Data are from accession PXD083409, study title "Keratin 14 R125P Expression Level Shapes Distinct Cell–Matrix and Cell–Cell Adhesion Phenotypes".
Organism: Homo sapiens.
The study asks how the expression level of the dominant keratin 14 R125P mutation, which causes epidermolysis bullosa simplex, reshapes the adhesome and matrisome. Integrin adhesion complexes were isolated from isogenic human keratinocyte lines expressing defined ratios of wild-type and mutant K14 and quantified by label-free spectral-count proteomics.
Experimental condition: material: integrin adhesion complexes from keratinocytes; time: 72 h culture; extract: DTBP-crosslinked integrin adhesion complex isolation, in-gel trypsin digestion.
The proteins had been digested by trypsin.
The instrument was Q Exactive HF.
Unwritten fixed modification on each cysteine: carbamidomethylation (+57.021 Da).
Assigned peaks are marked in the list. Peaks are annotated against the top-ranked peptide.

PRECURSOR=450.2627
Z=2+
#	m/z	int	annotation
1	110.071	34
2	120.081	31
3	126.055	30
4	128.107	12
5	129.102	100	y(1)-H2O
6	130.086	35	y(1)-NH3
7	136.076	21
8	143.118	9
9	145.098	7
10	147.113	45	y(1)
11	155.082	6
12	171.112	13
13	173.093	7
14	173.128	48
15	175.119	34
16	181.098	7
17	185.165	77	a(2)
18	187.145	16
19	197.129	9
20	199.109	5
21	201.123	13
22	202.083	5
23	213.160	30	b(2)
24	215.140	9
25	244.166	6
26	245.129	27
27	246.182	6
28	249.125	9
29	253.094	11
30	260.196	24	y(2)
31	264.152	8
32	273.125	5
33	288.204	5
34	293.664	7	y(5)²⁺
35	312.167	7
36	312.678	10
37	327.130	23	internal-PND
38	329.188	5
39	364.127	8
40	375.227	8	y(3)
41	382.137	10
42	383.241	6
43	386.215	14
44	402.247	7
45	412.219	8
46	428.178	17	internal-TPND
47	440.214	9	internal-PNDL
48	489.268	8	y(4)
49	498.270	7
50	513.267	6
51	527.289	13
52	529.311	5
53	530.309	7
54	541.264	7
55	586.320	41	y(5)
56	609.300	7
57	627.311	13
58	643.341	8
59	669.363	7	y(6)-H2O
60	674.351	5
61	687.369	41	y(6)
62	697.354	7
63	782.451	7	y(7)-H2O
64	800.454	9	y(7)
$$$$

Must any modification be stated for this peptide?
No modifications to list.

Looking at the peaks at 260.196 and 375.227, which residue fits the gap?
Peak-to-peak difference 115.031; matches aspartate (D), residue mass 115.027.

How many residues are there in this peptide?
The peptide is 8 residues long.

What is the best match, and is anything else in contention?
VLTPNDLK, probability 99%